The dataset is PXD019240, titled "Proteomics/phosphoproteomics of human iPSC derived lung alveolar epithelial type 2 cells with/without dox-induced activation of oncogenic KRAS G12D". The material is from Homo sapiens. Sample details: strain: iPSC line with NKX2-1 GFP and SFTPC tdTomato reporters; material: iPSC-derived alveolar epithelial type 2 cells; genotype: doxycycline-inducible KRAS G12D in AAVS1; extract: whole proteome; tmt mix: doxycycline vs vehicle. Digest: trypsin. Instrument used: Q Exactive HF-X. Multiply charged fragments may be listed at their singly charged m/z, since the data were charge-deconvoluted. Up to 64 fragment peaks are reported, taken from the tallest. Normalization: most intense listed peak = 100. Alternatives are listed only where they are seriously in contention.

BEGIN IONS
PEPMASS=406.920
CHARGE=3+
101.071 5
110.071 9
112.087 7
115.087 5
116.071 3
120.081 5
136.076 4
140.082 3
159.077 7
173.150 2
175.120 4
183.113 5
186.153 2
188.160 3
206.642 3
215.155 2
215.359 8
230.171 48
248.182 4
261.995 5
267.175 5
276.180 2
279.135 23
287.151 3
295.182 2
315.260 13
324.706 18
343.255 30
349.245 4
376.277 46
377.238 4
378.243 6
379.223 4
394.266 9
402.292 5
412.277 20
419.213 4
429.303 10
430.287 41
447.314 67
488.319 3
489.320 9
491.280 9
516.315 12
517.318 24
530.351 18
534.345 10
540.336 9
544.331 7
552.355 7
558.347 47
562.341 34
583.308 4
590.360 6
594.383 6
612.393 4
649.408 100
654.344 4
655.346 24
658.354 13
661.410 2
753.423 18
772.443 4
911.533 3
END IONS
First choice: [TMT6plex]-LSQVDAK[TMT6plex] (confidence 0.50) or [TMT6plex]-ISQVDAK[TMT6plex] (confidence 0.50)
Peaks accounted for for the leading candidate: 376.277 -> y1+ | 447.314 -> y2+ | 562.341 -> y3+ | 661.410 -> y4+ | 343.255 -> b1+ | 430.287 -> b2+ | 558.347 -> b3+ | 772.443 -> b5+ | 429.303 -> y2-H2O+ | 544.331 -> y3-H2O+ | 412.277 -> b2-H2O+ | 540.336 -> b3-H2O+ | 315.260 -> a1+ | 402.292 -> a2+ | 530.351 -> a3+ | 101.071 -> Q immonium | 230.171 -> whole tag